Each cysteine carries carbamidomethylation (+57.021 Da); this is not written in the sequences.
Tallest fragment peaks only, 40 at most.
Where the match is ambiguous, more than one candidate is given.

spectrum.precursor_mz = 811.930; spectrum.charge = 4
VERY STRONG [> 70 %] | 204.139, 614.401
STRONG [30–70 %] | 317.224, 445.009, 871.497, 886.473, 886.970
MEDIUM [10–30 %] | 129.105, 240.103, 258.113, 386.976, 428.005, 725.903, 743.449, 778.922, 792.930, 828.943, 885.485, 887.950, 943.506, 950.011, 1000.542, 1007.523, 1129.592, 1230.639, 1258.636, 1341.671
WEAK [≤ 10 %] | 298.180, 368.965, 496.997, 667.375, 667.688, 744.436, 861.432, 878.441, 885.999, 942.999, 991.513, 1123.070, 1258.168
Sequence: ALGKLKPNTPFAATSSMGLETEEQEPSIIGK
Probability correct: 0.90
Close rivals: none
Mods: none
Chemical formula: C142H234N36O48S
Monoisotopic mass: 3243.6697 Da
Cleavages seen: 11 of 30
Source protein: Protein-glutamine gamma-glutamyltransferase E (TGM3, Q08188)
Position in protein: 456-486
Observed mass: 3243.691 Da
Labelled peaks: 204.139 y(2), 317.224 y(3), 614.401 y(6), 743.449 y(7), 871.497 y(8), 1000.542 y(9), 1129.592 y(10), 1230.639 y(11), 792.930 b(16)++, 886.970 b(18)++, 943.506 b(19)++, 1123.070 b(22)++, 129.105 y(1)-H2O, 1341.671 y(12)-H2O, 298.180 internal-PSI

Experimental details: This sample is of Homo sapiens origin. The protease here was trypsin. These are HCD spectra.